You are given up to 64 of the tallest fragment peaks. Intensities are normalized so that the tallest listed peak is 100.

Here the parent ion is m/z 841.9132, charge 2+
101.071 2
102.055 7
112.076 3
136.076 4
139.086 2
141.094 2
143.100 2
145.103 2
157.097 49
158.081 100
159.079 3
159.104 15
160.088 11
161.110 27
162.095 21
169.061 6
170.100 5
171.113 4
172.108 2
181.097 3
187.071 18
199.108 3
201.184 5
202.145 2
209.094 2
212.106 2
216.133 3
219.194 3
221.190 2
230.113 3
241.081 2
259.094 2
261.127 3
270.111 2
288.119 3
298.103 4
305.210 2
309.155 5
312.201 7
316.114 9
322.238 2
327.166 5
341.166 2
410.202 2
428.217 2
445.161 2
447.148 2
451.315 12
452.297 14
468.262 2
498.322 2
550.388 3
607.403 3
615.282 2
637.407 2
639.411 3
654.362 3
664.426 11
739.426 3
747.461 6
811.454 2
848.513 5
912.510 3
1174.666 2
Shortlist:
1. [+42.0106]-SGEEPTQTM[+15.9949]GGVK[+304.2054]: 0.99
Mods: acetylation on the N-terminus, oxidation on M9 and an iTRAQ 8-plex tag on K13 | Error: -1.0 ppm | Matched intensity: 23% | Cleavages seen: 9 of 12 | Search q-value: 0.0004 | Protein's organism: Phaeodactylum tricornutum | Measured neutral mass: 1681.812 Da | Residues whose order the peaks leave open: S1-G2, P5-Q7
Fragment annotation:
- 451.32: y1
- 550.39: y2
- 607.40: y3
- 664.43: y4
- 811.45: y5
- 912.51: y6
- 187.07: b2
- 316.11: b3
- 445.16: b4
- 747.46: y5-CH4SO
- 848.51: y6-CH4SO
- 1174.67: y9-CH4SO
- 169.06: b2-H2O
- 298.10: b3-H2O
- 102.06: a1
- 159.08: a2
- 288.12: a3
- 101.07: immonium Q
- 305.21: tag ion

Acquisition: The specimen is from Phaeodactylum tricornutum. Protein digestion was performed with trypsin. The mass spectrometer was LTQ Orbitrap Velos.